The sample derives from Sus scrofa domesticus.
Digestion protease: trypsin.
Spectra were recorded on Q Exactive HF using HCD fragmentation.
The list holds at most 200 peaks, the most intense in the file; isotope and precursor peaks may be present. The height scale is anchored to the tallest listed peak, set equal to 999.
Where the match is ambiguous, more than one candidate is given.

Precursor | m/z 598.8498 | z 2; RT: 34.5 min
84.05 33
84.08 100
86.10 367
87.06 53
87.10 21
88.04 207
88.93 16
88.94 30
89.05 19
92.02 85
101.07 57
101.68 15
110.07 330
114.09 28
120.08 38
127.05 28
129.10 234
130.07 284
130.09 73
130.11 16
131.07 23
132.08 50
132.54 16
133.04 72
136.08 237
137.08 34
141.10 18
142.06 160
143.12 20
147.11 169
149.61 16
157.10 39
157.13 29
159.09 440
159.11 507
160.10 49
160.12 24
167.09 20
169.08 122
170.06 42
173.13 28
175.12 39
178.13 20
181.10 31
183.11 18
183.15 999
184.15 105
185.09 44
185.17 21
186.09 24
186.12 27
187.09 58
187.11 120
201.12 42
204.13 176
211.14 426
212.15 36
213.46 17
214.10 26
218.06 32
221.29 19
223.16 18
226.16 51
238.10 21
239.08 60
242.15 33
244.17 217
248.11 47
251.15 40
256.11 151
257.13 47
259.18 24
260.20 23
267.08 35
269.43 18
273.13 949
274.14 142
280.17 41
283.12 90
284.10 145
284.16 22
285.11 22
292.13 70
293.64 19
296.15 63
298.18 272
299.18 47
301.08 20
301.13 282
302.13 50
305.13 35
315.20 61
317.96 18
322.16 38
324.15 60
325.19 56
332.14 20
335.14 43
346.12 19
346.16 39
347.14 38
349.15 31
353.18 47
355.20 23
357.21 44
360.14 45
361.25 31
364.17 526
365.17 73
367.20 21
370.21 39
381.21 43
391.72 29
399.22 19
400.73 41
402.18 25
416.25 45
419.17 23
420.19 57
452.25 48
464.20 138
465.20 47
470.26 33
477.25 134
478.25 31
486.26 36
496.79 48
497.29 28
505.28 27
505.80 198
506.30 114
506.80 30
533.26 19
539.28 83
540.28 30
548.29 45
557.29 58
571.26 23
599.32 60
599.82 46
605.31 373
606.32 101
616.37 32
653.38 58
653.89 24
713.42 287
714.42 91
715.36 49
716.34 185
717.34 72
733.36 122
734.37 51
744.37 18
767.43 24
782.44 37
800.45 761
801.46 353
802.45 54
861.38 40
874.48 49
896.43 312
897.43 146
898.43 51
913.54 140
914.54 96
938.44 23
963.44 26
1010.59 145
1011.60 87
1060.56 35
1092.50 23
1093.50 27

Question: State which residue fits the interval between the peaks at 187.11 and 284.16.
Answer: Difference 97.05, in line with proline (P) (residue mass 97.05).

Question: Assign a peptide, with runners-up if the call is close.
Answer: SVPISPSLTAPK
P(correct): 99%

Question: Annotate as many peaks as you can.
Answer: [(84.08, "Imm-K-NH3"), (86.10, "Imm-L/I"), (87.10, "Imm-L/I isotope"), (129.10, "y(1)-H2O+"), (130.09, "y(1)-NH3+"), (130.11, "y(1)-H2O+ isotope"), (147.11, "y(1)+"), (159.11, "a(2)+"), (160.12, "a(2)+ isotope"), (187.11, "b(2)+"), (226.16, "y(2)-H2O+"), (244.17, "y(2)+"), (284.16, "b(3)+"), (298.18, "y(3)-NH3+"), (299.18, "y(3)-NH3+ isotope"), (315.20, "y(3)+"), (357.21, "y(7)++"), (391.72, "y(8)-H2O++"), (399.22, "y(4)-NH3+"), (400.73, "y(8)++"), (416.25, "y(4)+"), (470.26, "int(PSLTA)"), (496.79, "y(10)-H2O++"), (497.29, "y(10)-H2O++ isotope"), (505.80, "y(10)++"), (506.30, "y(10)++ isotope"), (506.80, "y(10)++ 2nd isotope"), (616.37, "y(6)+"), (713.42, "y(7)+"), (714.42, "y(7)+ isotope"), (782.44, "y(8)-H2O+"), (800.45, "y(8)+"), (801.46, "y(8)+ isotope"), (913.54, "y(9)+"), (914.54, "y(9)+ isotope"), (1010.59, "y(10)+"), (1011.60, "y(10)+ isotope")]
Probably co-isolated: NWYQGAIC(+57.02)GK, 2+, precursor 598.78. Ions: y(2)+ 204.13, b(2)+ 301.13, y(3)+ 364.17, b(3)+ 464.20, y(4)+ 477.25, y(5)+ 548.29, y(6)+ 605.31, y(8)+ 896.43